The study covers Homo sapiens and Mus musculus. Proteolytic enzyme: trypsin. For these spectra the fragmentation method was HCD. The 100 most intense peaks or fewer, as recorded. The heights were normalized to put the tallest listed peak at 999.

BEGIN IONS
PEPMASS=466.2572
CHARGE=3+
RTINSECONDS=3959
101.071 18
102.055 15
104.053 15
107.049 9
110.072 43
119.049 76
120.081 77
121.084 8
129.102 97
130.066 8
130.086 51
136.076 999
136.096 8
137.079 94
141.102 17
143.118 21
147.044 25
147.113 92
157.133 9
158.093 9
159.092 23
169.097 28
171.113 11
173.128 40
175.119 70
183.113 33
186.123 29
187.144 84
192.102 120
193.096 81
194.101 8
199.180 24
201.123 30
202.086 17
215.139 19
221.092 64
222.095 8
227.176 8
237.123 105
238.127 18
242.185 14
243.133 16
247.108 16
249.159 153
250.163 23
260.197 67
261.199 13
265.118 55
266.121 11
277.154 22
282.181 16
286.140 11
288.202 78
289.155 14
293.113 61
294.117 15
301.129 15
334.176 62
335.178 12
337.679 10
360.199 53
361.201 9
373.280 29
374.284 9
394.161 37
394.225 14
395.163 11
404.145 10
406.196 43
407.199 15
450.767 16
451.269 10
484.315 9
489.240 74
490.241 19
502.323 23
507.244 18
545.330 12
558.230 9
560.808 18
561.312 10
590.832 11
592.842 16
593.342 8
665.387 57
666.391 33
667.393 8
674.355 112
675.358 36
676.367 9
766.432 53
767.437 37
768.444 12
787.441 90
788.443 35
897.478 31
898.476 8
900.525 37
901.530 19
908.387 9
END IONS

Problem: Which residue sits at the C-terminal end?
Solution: Arginine, i.e. R.

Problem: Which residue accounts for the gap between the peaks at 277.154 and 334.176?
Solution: Spacing 57.022 -> glycine (G), residue mass 57.021.

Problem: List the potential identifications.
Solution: YLGYLLK(+57.02)EGQR, probability 90%

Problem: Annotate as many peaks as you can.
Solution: 136.076 -> imm Y, 249.159 -> a_2, 674.355 -> y_5, 137.079 -> imm Y+i, 787.441 -> y_6, 193.096 -> int GY-CO, 489.240 -> y_4, 175.119 -> y_1, 221.092 -> int GY, 334.176 -> b_3, 360.199 -> y_3, 900.525 -> y_7, 675.358 -> y_5+i, 788.443 -> y_6+i, 199.180 -> int LL-CO, 250.163 -> a_2+i, 277.154 -> b_2, 143.118 -> int LG-CO, 901.530 -> y_7+i, 490.241 -> y_4+i, 560.808 -> y_9²⁺, 101.071 -> imm Q, 450.767 -> y_7²⁺, 102.055 -> imm E, 394.225 -> y_6²⁺, 335.178 -> b_3+i, 171.113 -> int LG, 337.679 -> y_5²⁺, 451.269 -> y_7²⁺+i, 561.312 -> y_9²⁺+i, 158.093 -> y_1-NH3, 676.367 -> y_5+2i, 361.201 -> y_3+i, 227.176 -> int LL, 222.095 -> int GY+i, 194.101 -> int GY-CO+i

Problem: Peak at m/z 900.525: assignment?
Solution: It is y_7 at m/z 900.525: the last 7 residues (LLKEGQR), charge 1+.

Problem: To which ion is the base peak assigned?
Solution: m/z 136.076 is assigned as imm Y, that is, the immonium ion of tyrosine.